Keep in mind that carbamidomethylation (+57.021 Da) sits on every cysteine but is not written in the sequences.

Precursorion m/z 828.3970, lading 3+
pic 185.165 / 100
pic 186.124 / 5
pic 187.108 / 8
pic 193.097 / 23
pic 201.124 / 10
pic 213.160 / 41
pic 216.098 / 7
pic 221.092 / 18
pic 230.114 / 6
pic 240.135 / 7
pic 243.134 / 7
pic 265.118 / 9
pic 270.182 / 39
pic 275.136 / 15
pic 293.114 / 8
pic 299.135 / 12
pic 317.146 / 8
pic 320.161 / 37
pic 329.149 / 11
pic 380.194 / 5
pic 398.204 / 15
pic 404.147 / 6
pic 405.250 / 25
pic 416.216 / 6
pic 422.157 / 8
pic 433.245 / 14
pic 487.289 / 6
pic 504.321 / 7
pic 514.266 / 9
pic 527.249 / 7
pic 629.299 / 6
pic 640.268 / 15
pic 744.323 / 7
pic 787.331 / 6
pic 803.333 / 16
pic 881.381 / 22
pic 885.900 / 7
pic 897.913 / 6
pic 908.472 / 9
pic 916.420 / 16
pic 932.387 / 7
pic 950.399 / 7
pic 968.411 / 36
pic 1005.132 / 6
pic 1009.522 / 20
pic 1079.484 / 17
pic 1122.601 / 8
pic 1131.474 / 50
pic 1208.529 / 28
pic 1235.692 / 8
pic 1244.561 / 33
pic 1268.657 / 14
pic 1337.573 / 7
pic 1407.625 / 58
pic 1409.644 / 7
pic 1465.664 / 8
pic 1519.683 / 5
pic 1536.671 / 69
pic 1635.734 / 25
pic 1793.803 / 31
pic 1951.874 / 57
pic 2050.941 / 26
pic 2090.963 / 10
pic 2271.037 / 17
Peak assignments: {"a2": 185.165, "int(GK)": 186.124, "int(VS)": 187.108, "int(GY-CO)": 193.097, "int(TV)": 201.124, "b2": 213.160, "int(SAG)": 216.098, "int(GY)": 221.092, "int(AGT)": 230.114, "int(EY-CO)": 265.118, "b3": 270.182, "int(EY)": 293.114, "int(SAGT)": 317.146, "int(VGY)": 320.161, "y2": 329.149, "a4": 405.250, "b4": 433.245, "y4": 514.266, "int(YLYS)": 527.249, "y5": 629.299, "y6": 744.323, "y7": 881.381, "y8-H2O": 950.399, "y8": 968.411, "y9": 1131.474, "y10": 1244.561, "y11": 1407.625, "y12": 1536.671, "y13": 1635.734, "y15": 1793.803, "y17": 1951.874, "y18": 2050.941, "y20": 2271.037}
Possible sequences:
#1 LVGYVSAGTVEYLYSHDDGKFY (0.99)
PTMs: none
Intensity explained: 73%
Cleavages seen: 16 of 21
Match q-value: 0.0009
Species: Saccharomyces cerevisiae
Neutral mass: 2482.169 Da
Residues the ladder does not order: L1-V2, S6-A7, G8-T9, G19-K20, F21-Y22

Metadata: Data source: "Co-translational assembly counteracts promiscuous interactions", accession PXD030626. The sample under study is from Saccharomyces cerevisiae. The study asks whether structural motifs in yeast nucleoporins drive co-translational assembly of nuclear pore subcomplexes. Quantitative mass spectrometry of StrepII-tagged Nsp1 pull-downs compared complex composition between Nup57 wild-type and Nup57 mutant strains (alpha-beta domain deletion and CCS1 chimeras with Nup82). Experimental condition: material: affinity pull-down eluate. The protease here was trypsin. Measurements were performed with Orbitrap Fusion Lumos as the instrument. The peak lists were processed by MaxQuant, which moves fragments of known charge to their 1+ m/z.